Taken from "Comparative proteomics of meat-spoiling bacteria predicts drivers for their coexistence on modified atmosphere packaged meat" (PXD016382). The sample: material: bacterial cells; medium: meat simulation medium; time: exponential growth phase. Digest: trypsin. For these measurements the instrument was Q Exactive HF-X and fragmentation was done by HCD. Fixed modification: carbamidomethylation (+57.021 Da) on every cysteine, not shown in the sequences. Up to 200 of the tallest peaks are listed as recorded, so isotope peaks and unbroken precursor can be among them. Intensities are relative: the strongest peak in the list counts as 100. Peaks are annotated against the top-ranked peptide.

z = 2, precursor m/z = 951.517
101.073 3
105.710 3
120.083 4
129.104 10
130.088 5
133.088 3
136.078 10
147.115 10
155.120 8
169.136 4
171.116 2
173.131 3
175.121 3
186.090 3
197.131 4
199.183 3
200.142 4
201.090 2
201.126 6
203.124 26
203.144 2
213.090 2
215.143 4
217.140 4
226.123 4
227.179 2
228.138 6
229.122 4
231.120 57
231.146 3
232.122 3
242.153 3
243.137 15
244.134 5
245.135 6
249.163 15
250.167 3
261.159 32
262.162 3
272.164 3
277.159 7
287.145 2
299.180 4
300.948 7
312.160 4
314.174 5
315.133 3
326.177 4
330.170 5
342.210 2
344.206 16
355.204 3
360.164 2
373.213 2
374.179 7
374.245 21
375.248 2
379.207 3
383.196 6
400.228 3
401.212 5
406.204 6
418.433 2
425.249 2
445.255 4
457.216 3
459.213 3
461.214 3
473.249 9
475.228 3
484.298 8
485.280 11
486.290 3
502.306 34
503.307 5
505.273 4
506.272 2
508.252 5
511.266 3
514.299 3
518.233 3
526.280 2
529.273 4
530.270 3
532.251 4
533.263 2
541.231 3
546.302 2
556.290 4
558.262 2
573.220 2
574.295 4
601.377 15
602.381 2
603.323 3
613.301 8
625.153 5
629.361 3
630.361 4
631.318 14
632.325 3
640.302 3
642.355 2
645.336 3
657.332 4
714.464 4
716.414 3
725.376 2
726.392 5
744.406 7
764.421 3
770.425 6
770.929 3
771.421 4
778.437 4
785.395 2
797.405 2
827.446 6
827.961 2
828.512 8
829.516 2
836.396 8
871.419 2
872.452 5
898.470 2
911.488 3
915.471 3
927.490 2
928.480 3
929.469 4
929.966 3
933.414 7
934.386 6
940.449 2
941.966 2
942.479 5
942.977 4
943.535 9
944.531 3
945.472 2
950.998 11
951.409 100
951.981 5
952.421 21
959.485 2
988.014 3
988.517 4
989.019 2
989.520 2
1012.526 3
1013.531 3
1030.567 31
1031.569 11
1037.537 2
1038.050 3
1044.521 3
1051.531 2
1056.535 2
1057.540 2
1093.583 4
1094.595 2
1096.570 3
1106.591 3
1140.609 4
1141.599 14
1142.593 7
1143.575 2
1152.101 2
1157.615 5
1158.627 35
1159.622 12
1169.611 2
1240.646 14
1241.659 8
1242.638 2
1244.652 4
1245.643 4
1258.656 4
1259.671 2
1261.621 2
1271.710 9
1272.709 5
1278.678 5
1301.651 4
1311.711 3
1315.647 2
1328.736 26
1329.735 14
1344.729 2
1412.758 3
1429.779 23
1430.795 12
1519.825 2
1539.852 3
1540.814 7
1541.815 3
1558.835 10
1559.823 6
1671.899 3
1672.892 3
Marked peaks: 101.073 imm. Q, 129.104 y1-18, 130.088 y1-17, 147.115 y1, 171.116 int. GI, 200.142 int. NL-28, 203.124 a2, 215.143 int. IE-28, 217.140 int. MI-28, 228.138 int. NL, 231.120 b2, 232.122 b2 13C, 242.153 int. IQ, 243.137 int. IE, 244.134 y2-17, 245.135 int. MI, 261.159 y2, 262.162 y2 13C, 272.164 int. TGI, 344.206 b3, 374.179 int. MIE, 374.245 y3, 375.248 y3 13C, 445.255 a4, 473.249 b4, 475.228 int. MIET, 484.298 y4-18, 485.280 y4-17, 502.306 y4, 503.307 y4 13C, 546.302 a5, 556.290 b5-18, 574.295 b5, 601.377 y5, 602.381 y5 13C, 603.323 a6, 613.301 b6-18, 631.318 b6, 632.325 b6 13C, 714.464 y6, 716.414 a7, 726.392 b7-18, 744.406 b7, 827.446 y15-18^2+, 828.512 y7, 829.516 y7 13C, 942.479 b9-17, 943.535 y8, 944.531 y8 13C, 1013.531 y9-17, 1030.567 y9, 1031.569 y9 13C, 1140.609 y10-18, 1141.599 y10-17, 1142.593 y10-17 13C, 1158.627 y10, 1159.622 y10 13C, 1271.710 y11, 1272.709 y11 13C, 1301.651 b12, 1311.711 y12-17, 1328.736 y12, 1329.735 y12 13C, 1412.758 y13-17, 1429.779 y13, 1430.795 y13 13C, 1540.814 y14-18, 1541.815 y14-18 13C, 1558.835 y14, 1671.899 y15, 1672.892 y15 13C
Rank 1: VMIETGIQSDNLVQINK - very strong
Matched intensity: 53%
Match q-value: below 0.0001
Neutral mass: 1901.019 Da